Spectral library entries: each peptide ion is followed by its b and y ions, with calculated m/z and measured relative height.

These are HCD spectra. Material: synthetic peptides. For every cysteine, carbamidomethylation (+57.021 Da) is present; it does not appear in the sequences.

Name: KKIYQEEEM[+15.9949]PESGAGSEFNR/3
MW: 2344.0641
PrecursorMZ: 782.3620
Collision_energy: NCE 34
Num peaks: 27
129.102 21 b2++
175.119 16 y1+
257.197 10 b2+
289.162 4 y2+
370.281 11 b3+
419.196 4 y8++
436.230 14 y3+
460.248 4 b7++
524.769 8 b8++
533.345 7 b4+
565.273 5 y4+
575.760 17 y11++
598.287 11 b9++
646.813 2 b10++
652.305 12 y5+
661.403 7 b5+
709.326 48 y6+
711.334 3 b11++
780.363 21 y7+
790.446 7 b6+
837.385 55 y8+
919.488 7 b7+
924.417 100 y9+
1048.531 15 b8+
1053.460 20 y10+
1150.512 46 y11+
1195.566 11 b9+

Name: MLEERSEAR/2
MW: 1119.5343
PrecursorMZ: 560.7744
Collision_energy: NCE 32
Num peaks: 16
175.119 25 y1+
245.132 16 b2+
246.156 100 y2+
309.670 28 y5++
374.191 58 y6++
375.199 2 y3+
438.712 6 y7++
462.231 11 y4+
495.254 4 y8++
503.217 2 b4+
659.318 5 b5+
746.350 4 b6+
747.374 2 y6+
875.393 71 b7+
946.430 15 b8+
989.501 1 y8+

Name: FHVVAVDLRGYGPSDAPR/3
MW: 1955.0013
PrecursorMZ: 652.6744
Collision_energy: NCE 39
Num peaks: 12
175.119 85 y1+
272.172 13 y2+
285.135 100 b2+
343.209 68 y3+
384.203 34 b3+
594.810 81 y11++
699.342 15 y7+
701.857 7 y13++
737.376 23 y14++
786.910 33 y15++
836.444 50 y16++
919.427 21 y9+

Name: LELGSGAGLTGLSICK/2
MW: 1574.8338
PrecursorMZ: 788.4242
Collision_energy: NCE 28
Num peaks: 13
147.113 62 y1+
243.134 100 b2+
307.143 44 y2+
356.218 26 b3+
628.330 28 b7+
667.361 52 y14++
677.365 45 y6+
778.413 47 y7+
948.518 57 y9+
1019.555 47 y10+
1076.577 69 y11+
1220.630 60 y13+
1333.714 32 y14+

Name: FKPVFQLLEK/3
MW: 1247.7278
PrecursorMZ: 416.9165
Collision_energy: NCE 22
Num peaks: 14
147.113 26 y1+
251.665 14 y4++
276.171 10 b2+
374.213 28 b6++
389.239 57 y3+
472.292 25 b4+
487.289 30 y8++
487.297 30 b8++
502.324 100 y4+
551.337 18 y9++
619.360 16 b5+
630.382 39 y5+
747.419 20 b6+
777.451 10 y6+

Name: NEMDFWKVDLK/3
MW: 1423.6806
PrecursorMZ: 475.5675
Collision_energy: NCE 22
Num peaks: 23
147.113 6 y1+
188.116 1 y3++
237.650 1 y4++
244.093 22 b2+
260.197 56 y2+
301.697 5 y5++
375.133 2 b3+
375.224 4 y3+
394.737 5 y6++
468.271 19 y7++
474.292 8 y4+
490.160 2 b4+
525.785 57 y8++
583.253 7 b9++
591.305 100 y9++
602.387 3 y5+
637.229 1 b5+
655.826 24 y10++
788.466 1 y6+
823.308 1 b6+
935.535 1 y7+
951.403 1 b7+
1050.562 1 y8+

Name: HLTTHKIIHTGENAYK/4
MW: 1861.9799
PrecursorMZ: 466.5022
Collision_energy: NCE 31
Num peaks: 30
147.113 100 y1+
240.138 11 b6+++
251.150 56 b2+
295.656 13 b5++
310.176 25 y2+
352.198 8 b3+
359.703 24 b6++
361.214 55 b9+++
381.213 9 y3+
391.688 20 y7++
394.896 25 b10+++
413.903 12 b11+++
416.245 20 b7++
453.246 22 b4+
456.918 12 b12+++
460.217 35 y8++
494.932 52 b13+++
495.256 50 y4+
518.611 10 b14+++
538.286 9 y14+++
541.317 23 b9++
573.301 22 y10++
575.981 16 y15+++
624.299 17 y5+
637.349 23 y11++
681.320 43 y6+
741.894 23 b13++
777.413 18 b14++
782.368 19 y7+
919.427 11 y8+

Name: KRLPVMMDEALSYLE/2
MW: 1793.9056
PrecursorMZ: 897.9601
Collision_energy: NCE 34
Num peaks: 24
148.060 39 y1+
261.145 100 y2+
285.203 9 b2+
398.287 13 b3+
424.208 9 y3+
428.748 3 b7++
486.262 33 b8++
495.340 3 b4+
511.240 3 y4+
550.783 27 b9++
586.302 64 b10++
594.409 24 b5+
642.844 40 b11++
686.360 46 b12++
725.449 21 b6+
767.891 33 b13++
824.433 21 b14++
856.490 13 b7+
971.516 35 b8+
1100.559 22 b9+
1171.596 26 b10+
1284.680 22 b11+
1371.712 11 b12+
1534.776 4 b13+